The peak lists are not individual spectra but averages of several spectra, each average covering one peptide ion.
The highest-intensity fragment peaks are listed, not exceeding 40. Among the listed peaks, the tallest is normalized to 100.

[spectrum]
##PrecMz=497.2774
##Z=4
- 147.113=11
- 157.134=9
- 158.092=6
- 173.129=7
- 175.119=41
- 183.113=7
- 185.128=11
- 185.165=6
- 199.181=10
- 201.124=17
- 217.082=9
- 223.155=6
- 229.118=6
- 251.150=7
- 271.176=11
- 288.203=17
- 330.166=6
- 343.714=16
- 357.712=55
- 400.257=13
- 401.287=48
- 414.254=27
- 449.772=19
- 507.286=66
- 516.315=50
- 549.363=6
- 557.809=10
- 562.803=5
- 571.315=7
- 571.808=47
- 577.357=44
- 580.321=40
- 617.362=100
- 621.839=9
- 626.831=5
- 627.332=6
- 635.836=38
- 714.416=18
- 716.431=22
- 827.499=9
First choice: RLIGHHIADEQVTDILR
Est. probability: 0.99
Modifications: none
Chemical formula: C86H144N28O26
Theoretical neutral mass: 1985.0807 Da
Cleavages seen: 12 of 16
Protein: Phenylalanine--tRNA ligase beta subunit (pheT, P07395)
Location: 415-431
Protein's organism: Escherichia coli
Order taken from the database: R1-H5
Ions assigned: 157.134: internal-IA-28, 158.092: y1-17, 173.129: internal-VT-28, 175.119: y1, 183.113: internal-VT-18, 185.128: internal-IA, 201.124: internal-VT, 217.082: internal-TD, 223.155: internal-HI-28, 229.118: internal-DI, 251.150: internal-HI, 271.176: y2-17, 288.203: y2, 330.166: internal-TDI, 357.712: b6^2, 401.287: y3, 414.254: b7^2, 449.772: b8^2, 507.286: b9^2, 516.315: y4, 549.363: a5, 562.803: b10-18^2, 571.808: b10^2, 577.357: b5, 617.362: y5, 626.831: b11-18^2, 627.332: b11-18^2 isotope, 635.836: b11^2, 714.416: b6, 716.431: y6, 827.499: b7

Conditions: The material is from Escherichia coli. Dissociation method: HCD.